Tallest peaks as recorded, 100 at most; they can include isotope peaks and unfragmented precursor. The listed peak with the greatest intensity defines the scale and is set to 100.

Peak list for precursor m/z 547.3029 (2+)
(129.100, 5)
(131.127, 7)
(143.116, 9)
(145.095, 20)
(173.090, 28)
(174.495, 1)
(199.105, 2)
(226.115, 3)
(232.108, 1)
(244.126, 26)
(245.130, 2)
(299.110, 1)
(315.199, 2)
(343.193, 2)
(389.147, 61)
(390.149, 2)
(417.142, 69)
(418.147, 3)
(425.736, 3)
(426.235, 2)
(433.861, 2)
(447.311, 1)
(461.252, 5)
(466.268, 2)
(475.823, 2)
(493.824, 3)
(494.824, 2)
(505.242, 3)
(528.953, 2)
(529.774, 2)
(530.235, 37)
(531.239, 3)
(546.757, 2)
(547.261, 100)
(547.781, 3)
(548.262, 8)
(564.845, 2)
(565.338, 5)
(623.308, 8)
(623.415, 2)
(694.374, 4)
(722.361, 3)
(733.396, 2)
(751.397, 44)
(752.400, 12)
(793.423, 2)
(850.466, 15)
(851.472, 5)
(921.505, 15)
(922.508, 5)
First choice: TAAVGEVYRK
Confidence in the match: very likely
Also possible: none found
Modified residues: none; Calculated mass: 1092.5928 Da; Precursor error: -1.4 ppm; Share of listed intensity explained: 37%; Cleavages seen: 6 of 9; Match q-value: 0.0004
Identified fragments:
466.27	y3
565.34	y4
694.37	y5
751.40	y6
850.47	y7
425.74	y7++
921.51	y8
461.25	y8++
173.09	b2
244.13	b3
343.19	b4
129.10	y1-H2O
226.12	b3-H2O
145.10	a2
315.20	a4
245.13	b3 iso1
426.24	y7++ iso1
752.40	y6 iso1
851.47	y7 iso1
922.51	y8 iso1

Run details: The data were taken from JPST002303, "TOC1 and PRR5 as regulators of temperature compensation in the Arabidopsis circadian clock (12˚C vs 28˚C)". The biological material was derived from Arabidopsis thaliana. Enzymatic digestion was performed using trypsin. Which instrument and fragmentation? Orbitrap Exploris 480 and HCD.